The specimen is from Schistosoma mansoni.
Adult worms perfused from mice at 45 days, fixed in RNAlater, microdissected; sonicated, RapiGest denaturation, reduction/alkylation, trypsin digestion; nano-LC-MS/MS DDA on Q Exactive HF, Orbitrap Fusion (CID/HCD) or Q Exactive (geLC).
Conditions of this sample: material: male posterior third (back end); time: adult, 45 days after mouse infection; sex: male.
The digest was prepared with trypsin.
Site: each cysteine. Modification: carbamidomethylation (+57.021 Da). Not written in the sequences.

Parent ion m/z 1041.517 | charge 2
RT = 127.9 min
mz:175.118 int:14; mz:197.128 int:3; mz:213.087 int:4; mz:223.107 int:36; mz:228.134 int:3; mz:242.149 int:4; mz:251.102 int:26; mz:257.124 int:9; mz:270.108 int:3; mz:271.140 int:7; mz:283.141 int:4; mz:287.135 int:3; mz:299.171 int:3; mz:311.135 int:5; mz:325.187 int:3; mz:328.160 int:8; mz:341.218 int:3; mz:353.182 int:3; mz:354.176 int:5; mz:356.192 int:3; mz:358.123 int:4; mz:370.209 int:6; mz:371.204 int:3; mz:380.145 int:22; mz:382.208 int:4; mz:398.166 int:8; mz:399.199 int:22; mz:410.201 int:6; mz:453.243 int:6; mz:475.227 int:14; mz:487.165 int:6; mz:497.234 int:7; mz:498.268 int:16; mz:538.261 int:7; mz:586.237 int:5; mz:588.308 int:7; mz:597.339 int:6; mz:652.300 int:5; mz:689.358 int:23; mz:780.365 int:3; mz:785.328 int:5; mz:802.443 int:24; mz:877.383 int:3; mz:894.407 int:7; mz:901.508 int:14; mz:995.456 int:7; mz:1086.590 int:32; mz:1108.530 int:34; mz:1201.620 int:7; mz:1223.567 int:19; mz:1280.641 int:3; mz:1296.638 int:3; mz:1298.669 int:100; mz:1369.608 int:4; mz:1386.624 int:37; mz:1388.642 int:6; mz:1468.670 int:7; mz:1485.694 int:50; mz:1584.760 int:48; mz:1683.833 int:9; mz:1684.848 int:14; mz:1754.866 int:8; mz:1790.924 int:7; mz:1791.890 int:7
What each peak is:
  175.118 y1
  538.261 y4
  652.300 y5
  780.365 y6
  894.407 y7
  995.456 y8
  1108.530 y9
  1223.567 y10
  1386.624 y11
  1485.694 y12
  1584.760 y13
  1683.833 y14
  1754.866 y15
  257.124 b3
  328.160 b4
  399.199 b5
  498.268 b6
  597.339 b7
  287.135 y2-NH3
  877.383 y7-NH3
  1369.608 y11-NH3
  1468.670 y12-NH3
  311.135 b4-NH3
  371.204 a5
  242.149 internal AAV
  271.140 internal AQA
  341.218 internal AAVV
  370.209 internal QAAV
  1684.848 y14 isotope
Peptide candidates: {"GAQAAVVVYDITNQNSFER": 0.99}
Chemical formula: C90H140N26O31 | Explained intensity: 47% | Bonds covered: 14 of 18 | Order taken from the database: G1-Q3, S16-E18